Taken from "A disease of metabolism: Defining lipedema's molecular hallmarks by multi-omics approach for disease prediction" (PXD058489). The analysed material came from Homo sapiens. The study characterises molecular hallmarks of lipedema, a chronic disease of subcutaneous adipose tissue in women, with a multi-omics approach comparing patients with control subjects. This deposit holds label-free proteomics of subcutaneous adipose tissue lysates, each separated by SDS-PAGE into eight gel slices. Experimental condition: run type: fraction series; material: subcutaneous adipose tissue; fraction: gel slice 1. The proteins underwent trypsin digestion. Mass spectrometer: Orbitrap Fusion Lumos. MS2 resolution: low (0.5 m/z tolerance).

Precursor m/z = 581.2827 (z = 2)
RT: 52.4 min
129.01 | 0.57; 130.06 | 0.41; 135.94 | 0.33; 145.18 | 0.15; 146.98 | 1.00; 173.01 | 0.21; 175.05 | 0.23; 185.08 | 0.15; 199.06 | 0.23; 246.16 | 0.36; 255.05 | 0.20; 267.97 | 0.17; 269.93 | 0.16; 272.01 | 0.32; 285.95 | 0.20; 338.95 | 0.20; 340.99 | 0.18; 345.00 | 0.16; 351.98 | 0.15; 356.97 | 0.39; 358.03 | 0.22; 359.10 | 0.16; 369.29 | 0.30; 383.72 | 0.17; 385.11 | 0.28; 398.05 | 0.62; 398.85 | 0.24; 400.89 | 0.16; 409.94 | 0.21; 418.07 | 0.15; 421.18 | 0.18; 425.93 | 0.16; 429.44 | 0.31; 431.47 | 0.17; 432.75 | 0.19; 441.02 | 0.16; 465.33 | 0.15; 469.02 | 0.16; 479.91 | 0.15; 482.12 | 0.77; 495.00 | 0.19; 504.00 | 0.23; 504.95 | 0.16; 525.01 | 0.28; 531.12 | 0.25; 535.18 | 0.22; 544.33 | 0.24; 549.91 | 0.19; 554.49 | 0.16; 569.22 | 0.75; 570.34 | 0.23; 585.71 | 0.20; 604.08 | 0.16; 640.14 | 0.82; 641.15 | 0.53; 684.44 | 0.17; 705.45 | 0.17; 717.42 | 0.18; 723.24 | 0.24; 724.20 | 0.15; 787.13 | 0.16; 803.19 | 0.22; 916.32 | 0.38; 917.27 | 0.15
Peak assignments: 175.05 y(1) +R; 272.01 y(2) +P; 385.11 y(3) +L; 482.12 y(4) +P; 569.22 y(5) +S; 640.14 y(6) +A; 787.13 y(7) +M[Oxidation]; 255.05 y(2)-NH3; 285.95 b(3)-H2O; 356.97 b(4)-H2O; 504.00 b(5)-H2O; 570.34 y(5) M+1
Match: ESSAM[Oxidation]ASPLPR
Estimated probability: 0.99
Competing matches: none in contention
Elemental formula: C47H80N14O18S; Calculated monoisotopic mass: 1160.5496 Da; Mass error: +1.1 ppm; Backbone bonds with an ion: 7 of 10; Protein: 182 kDa tankyrase-1-binding protein (TNKS1BP1, Q9C0C2)